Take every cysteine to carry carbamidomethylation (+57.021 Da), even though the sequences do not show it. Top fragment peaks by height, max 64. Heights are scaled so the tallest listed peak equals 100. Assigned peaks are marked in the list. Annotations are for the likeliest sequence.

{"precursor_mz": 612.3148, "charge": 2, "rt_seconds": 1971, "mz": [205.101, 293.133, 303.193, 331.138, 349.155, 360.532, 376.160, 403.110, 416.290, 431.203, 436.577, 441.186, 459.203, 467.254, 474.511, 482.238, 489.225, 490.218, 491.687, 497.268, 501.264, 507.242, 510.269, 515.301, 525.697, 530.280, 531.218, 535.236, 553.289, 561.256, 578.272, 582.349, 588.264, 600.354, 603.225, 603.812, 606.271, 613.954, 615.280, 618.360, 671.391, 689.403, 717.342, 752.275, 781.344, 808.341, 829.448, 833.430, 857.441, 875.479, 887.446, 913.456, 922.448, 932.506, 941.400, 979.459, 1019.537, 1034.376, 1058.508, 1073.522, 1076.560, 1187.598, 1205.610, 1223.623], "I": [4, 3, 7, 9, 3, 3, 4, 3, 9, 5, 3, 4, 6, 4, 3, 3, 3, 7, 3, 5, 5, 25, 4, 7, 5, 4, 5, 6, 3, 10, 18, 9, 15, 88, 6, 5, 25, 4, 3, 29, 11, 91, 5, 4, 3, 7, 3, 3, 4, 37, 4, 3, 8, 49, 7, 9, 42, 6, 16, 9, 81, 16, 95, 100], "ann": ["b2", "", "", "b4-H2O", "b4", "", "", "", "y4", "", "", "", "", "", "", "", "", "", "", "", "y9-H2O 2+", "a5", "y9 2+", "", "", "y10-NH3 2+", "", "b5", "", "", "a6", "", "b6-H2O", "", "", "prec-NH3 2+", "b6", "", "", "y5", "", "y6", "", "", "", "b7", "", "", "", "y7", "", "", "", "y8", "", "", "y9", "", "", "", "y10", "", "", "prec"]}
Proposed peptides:
1. FGSGWAW[Oxidation]LGVK 0.90
Mods: oxidation on W7
Molecular formula: C60H82N14O14
Calculated mass: 1222.6135 Da
Precursor mass error: +1.3 ppm
Share of listed intensity explained: 58%
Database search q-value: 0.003
Measured neutral mass: 1222.615 Da

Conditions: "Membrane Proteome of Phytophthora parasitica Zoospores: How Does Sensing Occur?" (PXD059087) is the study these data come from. Species: Phytophthora nicotianae. Sample details: material: zoospore flagella membrane fraction; time: zoospore stage; medium: V8 liquid medium, then 2% water agar for 7 days, zoospores released in water; extract: membrane-enriched (Mem-PER), SDS-PAGE gel band in-gel tryptic digest. enzyme=trypsin. Instrument | timsTOF Pro.